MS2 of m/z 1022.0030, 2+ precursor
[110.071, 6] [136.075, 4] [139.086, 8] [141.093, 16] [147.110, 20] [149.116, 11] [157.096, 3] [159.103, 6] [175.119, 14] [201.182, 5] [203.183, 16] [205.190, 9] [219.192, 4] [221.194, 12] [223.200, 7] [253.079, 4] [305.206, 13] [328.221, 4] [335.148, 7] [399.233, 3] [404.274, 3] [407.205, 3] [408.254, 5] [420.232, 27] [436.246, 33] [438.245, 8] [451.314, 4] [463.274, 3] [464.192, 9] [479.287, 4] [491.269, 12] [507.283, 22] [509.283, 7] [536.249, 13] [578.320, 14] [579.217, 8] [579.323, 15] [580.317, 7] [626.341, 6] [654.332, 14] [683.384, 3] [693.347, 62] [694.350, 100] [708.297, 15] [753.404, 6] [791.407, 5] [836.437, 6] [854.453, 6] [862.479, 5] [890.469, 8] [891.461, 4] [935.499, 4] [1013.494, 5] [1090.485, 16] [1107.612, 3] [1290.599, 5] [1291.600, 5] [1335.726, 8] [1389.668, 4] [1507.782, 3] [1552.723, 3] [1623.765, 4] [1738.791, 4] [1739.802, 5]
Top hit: RIEVANPVVELDGDEMTR
Estimated confidence: fair, 80%
Interpreted peaks: y1 = 175.119; b3 = 399.233; y3 = 407.205; y4 = 536.249; b6 = 683.384; y6 = 708.297; b8-NH3 = 862.479; p-NH3^2 = 1013.494; b10 = 1107.612; b12 = 1335.726; b14 = 1507.782

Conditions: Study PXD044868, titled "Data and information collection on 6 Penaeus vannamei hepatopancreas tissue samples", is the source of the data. Biological source: Penaeus vannamei. Conditions of this sample: material: hepatopancreas; treatment: white spot syndrome virus infection; time: 12 h post infection. The digesting enzyme was trypsin. The data come from Q Exactive HF.